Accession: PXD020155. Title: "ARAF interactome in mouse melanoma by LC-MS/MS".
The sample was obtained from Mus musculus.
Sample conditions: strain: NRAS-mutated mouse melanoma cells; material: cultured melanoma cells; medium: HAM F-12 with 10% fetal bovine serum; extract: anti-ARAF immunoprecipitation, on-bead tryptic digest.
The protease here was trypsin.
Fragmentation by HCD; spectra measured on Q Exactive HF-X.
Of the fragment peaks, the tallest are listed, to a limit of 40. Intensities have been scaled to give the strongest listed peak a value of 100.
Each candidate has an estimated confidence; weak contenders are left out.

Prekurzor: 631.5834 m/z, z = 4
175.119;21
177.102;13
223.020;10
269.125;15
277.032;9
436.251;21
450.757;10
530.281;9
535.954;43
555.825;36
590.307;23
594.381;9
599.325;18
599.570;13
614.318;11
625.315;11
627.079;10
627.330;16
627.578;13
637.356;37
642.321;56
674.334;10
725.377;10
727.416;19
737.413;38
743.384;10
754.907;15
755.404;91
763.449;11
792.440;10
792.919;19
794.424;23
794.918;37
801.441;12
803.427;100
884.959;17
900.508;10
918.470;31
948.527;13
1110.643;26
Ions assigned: 175.12 -> y1, 436.25 -> y11³⁺, 754.91 -> y13²⁺, 803.43 -> y14²⁺, 535.95 -> y14³⁺, 884.96 -> y15²⁺, 590.31 -> y15³⁺, 599.33 -> y21⁴⁺, 642.32 -> b6, 755.40 -> b7, 918.47 -> b8, 794.42 -> y14-H2O²⁺, 794.92 -> y14-NH3²⁺, 269.13 -> b2-NH3, 727.42 -> a7, 627.08 -> prec-H2O⁴⁺, 627.33 -> prec-NH3⁴⁺, 627.58 -> prec-NH3⁴⁺ 13C
Sequence: ERPTSAIYPSDSFRQSLLGSRR (0.90)
Chemical formula: C108H175N35O35 | Calculated mass: 2522.2990 Da | Bonds covered: 7 of 21 | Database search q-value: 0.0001 | Species: Mus musculus | Measured neutral mass: 2522.304 Da | Order not fixed by the main ion series: R2-A6, S10-D11, S12-R21